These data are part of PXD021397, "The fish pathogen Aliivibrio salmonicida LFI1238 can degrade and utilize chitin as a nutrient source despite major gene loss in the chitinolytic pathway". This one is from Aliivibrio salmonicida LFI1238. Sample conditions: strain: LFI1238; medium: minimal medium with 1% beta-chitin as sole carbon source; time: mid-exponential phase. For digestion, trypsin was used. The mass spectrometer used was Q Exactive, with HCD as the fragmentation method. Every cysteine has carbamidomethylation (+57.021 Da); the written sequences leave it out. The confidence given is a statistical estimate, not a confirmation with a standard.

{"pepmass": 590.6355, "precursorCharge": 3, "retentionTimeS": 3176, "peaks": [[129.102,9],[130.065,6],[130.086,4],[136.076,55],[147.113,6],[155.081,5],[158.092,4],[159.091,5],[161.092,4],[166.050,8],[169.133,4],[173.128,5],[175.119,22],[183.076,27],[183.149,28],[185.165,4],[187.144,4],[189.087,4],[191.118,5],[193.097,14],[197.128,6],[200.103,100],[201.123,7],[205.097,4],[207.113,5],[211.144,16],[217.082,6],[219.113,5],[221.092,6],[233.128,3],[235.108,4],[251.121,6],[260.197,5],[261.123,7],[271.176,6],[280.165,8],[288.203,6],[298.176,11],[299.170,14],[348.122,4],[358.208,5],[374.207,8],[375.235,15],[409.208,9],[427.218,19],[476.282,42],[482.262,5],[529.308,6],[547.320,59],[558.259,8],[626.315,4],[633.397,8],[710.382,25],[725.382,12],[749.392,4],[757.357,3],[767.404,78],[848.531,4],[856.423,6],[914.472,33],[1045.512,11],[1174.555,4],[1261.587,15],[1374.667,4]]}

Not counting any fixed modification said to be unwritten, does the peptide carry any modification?
None.

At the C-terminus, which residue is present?
R, that is, arginine.

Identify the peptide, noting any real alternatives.
AQVPLSEMFGYATSLR
ID confidence: confident

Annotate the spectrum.
Imm-Y	136.076
y1-NH3	158.092
internal TS-CO	161.092
internal VP-CO	169.133
internal LS-CO	173.128
y1	175.119
b2-NH3	183.076
internal PL-CO	183.149
internal TS	189.087
internal GY-CO	193.097
internal VP	197.128
b2	200.103
internal LS	201.123
internal FG	205.097
internal YA-CO	207.113
internal PL	211.144
internal SE	217.082
internal GY	221.092
internal YA	235.108
a3	271.176
internal PLS-H2O	280.165
y2	288.203
internal PLS	298.176
b3	299.170
internal SEM	348.122
y3-NH3	358.208
y3	375.235
internal PLSE	427.218
y4	476.282
y5-H2O	529.308
y5	547.320
internal PLSEM	558.259
y6	710.382
b7	725.382
y7-H2O	749.392
y7	767.404
b8	856.423
y8	914.472
y9	1045.512
y10	1174.555
y11	1261.587
y12	1374.667

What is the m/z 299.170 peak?
mz=299.170; ion=b3; description=the first 3 residues (AQV), charge 1+

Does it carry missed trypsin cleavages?
No.

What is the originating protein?
Elongation factor G (fusA, B6EPR7), residues 651 to 666.